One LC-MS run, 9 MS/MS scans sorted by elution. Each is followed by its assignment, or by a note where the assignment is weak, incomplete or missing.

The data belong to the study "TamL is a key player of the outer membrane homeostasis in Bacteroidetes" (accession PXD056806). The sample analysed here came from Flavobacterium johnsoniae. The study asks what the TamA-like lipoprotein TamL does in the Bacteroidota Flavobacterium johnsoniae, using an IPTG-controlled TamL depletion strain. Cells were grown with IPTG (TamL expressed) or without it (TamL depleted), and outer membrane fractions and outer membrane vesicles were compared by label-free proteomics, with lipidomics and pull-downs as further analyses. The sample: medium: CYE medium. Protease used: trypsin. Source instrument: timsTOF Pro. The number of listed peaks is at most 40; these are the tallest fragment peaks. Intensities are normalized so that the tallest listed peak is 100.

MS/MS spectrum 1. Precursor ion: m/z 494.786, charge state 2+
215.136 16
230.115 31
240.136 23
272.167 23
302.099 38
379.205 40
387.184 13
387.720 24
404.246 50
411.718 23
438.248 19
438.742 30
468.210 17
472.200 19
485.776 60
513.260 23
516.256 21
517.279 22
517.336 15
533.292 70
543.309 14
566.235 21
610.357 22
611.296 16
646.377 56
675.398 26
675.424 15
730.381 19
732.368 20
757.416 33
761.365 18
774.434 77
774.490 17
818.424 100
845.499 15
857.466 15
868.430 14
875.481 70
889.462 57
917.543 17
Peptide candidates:
#1 LTQIEKEK, probability 85%
Monoisotopic mass: 987.5601 Da
Explained intensity: 42%
Source protein: Uncharacterized protein (SAMN05444388_101917, A0A1M5HM32)
Residues: 177-184
Residues the ladder does not order: K6-K8
Fragment annotation: 774.434 is y6, 533.292 is y4, 875.481 is y7, 485.776 is p-H2O^2, 646.377 is y5, 404.246 is y3, 379.205 is y6-NH3^2, 387.720 is y6^2, 438.248 is y7^2, 215.136 is b2, 857.466 is y7-H2O, 387.184 is int(EKE)

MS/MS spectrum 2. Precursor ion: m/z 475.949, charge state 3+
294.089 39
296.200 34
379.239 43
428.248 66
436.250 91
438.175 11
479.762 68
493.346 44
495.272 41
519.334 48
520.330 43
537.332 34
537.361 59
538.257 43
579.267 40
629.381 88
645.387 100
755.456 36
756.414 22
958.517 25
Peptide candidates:
#1 QIIISPEQIKEK, probability 45%
#2 QILISPEQIKEK, probability 45%
Fragment annotation (first sequence): 645.387 is y5, 436.250 is y7^2, 479.762 is y8^2, 537.332 is b5-H2O, 958.517 is y8, 756.414 is y6-H2O

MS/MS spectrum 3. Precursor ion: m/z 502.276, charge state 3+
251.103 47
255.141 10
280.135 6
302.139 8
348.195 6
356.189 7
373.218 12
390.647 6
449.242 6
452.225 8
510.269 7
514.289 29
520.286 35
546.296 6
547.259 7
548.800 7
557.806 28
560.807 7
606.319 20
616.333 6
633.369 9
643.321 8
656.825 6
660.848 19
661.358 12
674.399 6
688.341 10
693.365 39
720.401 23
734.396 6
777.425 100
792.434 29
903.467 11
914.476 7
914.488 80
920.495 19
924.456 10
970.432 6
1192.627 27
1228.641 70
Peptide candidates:
#1 ALEATVQVFENRK, probability 99%
Monoisotopic mass: 1503.8045 Da
Explained intensity: 17%
Source protein: GTPase Der (der, A5FIR0)
Residues: 341-353
Residues the ladder does not order: A1-L2, E3-A4, T5-V6, E10-K13
Fragment annotation: 693.365 is y5, 792.434 is y6, 660.848 is y11^2, 920.495 is y7, 903.467 is y7-NH3, 560.807 is y9^2, 546.296 is y4

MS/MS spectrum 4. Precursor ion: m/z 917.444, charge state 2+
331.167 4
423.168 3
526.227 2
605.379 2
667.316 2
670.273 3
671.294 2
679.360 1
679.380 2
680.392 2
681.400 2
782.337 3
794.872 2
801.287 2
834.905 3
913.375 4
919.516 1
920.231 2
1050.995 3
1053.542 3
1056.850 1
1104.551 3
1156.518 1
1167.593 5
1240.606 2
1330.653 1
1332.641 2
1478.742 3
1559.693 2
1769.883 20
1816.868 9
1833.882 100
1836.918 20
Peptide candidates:
#1 IDQFYDMIEKEM(+15.99)KK, probability 85%
Monoisotopic mass: 1832.8689 Da
Explained intensity: 10%
Residues the ladder does not order: I1-F4, I8-E9, K10-M12
Fragment annotation: 1167.593 is y9, 913.375 is b7, 782.337 is b6, 667.316 is b5, 794.872 is y12-NH3^2, 679.380 is y5, 1559.693 is b12, 1330.653 is y10

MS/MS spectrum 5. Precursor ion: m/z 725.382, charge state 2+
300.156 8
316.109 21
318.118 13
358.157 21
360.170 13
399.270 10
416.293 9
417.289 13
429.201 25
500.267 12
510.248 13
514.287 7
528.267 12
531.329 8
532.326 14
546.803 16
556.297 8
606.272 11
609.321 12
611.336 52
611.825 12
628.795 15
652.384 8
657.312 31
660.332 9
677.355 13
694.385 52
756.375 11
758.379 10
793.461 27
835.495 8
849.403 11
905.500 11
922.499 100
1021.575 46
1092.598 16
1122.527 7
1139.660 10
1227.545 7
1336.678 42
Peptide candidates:
#1 LDEAVEVYDKLR, probability 99%
Monoisotopic mass: 1448.7511 Da
Explained intensity: 70%
Source protein: alcohol dehydrogenase (SAMN05444388_11243, A0A1M5TUD4)
Residues: 318-329
Residues the ladder does not order: K10-R12
Fragment annotation: 922.499 is y7, 611.336 is y10^2, 694.385 is y5, 1021.575 is y8, 1336.678 is y11, 657.312 is b6, 793.461 is y6, 429.201 is b4, 358.157 is b3, 546.803 is y9^2, 1092.598 is y9, 510.248 is b5-H2O, 677.355 is y5-NH3, 528.267 is b5, 756.375 is b7, 399.270 is y3-NH3, 416.293 is y3, 660.332 is y11-NH3^2, 300.156 is int(EAV), 531.329 is y4

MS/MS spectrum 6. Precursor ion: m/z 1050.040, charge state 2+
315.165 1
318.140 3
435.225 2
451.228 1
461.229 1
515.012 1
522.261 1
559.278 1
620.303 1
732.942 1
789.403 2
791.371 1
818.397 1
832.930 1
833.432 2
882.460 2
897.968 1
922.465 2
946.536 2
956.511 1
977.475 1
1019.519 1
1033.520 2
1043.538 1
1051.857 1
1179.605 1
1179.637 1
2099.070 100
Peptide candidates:
#1 STFVSATNITMLNDSEKIK, probability 90%
Monoisotopic mass: 2098.0616 Da
Explained intensity: 84%
Source protein: T9SS C-terminal target domain-containing protein (SAMN05444388_104392, A0A1M5N246)
Residues: 290-308
Residues the ladder does not order: S1-F3, A6-M11, N13-K19
Fragment annotation: 2099.070 is p, 318.140 is b3-H2O, 882.460 is y16^2, 833.432 is y7, 435.225 is b4, 789.403 is y14^2, 946.536 is y8, 832.930 is y15^2, 522.261 is b5, 791.371 is b8-NH3

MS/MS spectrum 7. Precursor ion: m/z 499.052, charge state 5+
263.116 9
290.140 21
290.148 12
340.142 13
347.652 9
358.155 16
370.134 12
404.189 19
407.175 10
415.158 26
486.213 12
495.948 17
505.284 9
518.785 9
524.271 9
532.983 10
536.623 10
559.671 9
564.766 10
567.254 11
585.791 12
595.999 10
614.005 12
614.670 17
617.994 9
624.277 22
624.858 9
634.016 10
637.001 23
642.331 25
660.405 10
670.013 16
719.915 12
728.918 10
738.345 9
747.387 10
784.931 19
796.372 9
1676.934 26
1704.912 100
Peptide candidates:
#1 GYHGAPQRPYKPRPVYGYNDR, probability 90%
Monoisotopic mass: 2490.2305 Da
Explained intensity: 42%
Source protein: Uncharacterized protein (SAMN05444388_11023, A0A1M5SJM9)
Residues: 115-135
Residues the ladder does not order: G1-H3, G4-A5, Q7-V15, D20-R21
Fragment annotation: 1704.912 is b15, 642.331 is b17^3, 637.001 is y15^3, 624.277 is y5, 404.189 is y3, 358.155 is b3, 340.142 is b3-H2O, 290.148 is y2, 486.213 is b5, 567.254 is y4, 347.652 is b7-NH3^2

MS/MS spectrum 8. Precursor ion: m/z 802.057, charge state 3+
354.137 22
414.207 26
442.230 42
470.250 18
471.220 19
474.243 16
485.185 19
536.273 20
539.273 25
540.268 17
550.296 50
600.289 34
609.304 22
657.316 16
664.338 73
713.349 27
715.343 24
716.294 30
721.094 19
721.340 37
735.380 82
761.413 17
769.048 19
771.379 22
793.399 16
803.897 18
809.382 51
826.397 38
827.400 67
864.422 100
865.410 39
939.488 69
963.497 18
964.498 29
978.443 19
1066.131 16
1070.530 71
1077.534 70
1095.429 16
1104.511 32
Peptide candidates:
#1 VVDQNGNVLMEQNVEANDIFR, probability 99%
Monoisotopic mass: 2403.1489 Da
Explained intensity: 52%
Source protein: Isocitrate dehydrogenase [NADP] (SAMN05444388_10679, A0A1M5PWD0)
Residues: 436-456
Residues the ladder does not order: V1-Q4, N5-V8, E11-Q12, D18-R21
Fragment annotation: 864.422 is y7, 735.380 is y6, 664.338 is y5, 1070.530 is b10, 1077.534 is y9, 939.488 is b9, 809.382 is b8-NH3, 550.296 is y4, 442.230 is b4, 826.397 is b8, 539.273 is y9^2, 471.220 is int(EQNV), 963.497 is y8

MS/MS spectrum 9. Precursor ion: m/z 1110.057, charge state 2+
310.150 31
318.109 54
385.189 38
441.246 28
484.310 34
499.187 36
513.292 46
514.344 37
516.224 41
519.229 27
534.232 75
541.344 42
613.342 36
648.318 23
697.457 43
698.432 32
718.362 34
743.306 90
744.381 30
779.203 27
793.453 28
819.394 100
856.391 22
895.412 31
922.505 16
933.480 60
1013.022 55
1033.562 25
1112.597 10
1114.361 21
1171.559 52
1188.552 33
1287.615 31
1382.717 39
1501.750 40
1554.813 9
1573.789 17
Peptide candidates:
#1 GC(+57.02)TVDDIINTVVITAIQAQGM, probability 90%
Monoisotopic mass: 2218.0974 Da
Explained intensity: 35%
Source protein: Phosphate acetyltransferase (SAMN05444388_10446, A0A1M5M4L0)
Residues: 677-697
Residues the ladder does not order: G1-V11, A15-I16, Q17-M21
Fragment annotation: 819.394 is y8, 743.306 is b7-H2O, 534.232 is y5, 318.109 is y3-NH3, 1501.750 is b14, 1188.552 is b11, 1287.615 is b12, 441.246 is int(IQAQ), 856.391 is b8-H2O, 1112.597 is y11-H2O